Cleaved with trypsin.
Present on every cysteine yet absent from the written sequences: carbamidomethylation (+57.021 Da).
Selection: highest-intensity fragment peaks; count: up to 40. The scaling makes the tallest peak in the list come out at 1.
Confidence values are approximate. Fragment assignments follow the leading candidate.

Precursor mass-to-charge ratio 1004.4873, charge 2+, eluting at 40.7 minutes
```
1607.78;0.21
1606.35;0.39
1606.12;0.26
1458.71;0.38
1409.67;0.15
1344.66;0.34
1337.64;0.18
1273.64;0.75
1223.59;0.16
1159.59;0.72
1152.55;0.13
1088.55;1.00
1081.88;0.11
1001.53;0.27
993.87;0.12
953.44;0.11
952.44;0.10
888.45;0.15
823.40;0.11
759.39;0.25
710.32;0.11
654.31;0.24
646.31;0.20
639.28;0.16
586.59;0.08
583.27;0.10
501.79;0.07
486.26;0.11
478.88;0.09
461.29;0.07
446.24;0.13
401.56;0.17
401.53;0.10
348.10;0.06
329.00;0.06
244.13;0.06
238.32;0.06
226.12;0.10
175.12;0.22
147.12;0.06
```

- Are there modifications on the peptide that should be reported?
  Reportable modification: yes; oxidation on M17.

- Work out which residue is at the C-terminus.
  Arginine [R].

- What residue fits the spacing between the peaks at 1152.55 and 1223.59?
  With a residue mass of 71.04, alanine (A) matches the gap of 71.04.

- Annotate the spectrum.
  y_1 +R 175.12, y_5 639.28, y_6 +A 710.32, y_7 +L 823.40, y_8 +E 952.44, y_10 +SL 1152.55, y_11 +A 1223.59, y_12 +N 1337.64, b_2 +KD 244.13, b_4 +LE 486.26, y_4-CH4SO 446.24, y_6-CH4SO 646.31, y_8-CH4SO 888.45, y_9-CH4SO 1001.53, y_11-CH4SO 1159.59, y_12-CH4SO 1273.64, y_14-CH4SO 1458.71, b_2-H2O 226.12, b_5-NH3 583.27, b_6-NH3 654.31

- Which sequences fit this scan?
  KDLENANASLELAETSM[+15.9949]R [high, 99%]

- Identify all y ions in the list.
  y1, y5, y6, y7, y8, y10, y11 and y12.

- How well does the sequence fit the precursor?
  We calculate m/z 1004.4862, so the error is +1.1 ppm.

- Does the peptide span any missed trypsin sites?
  1 altogether: after K1.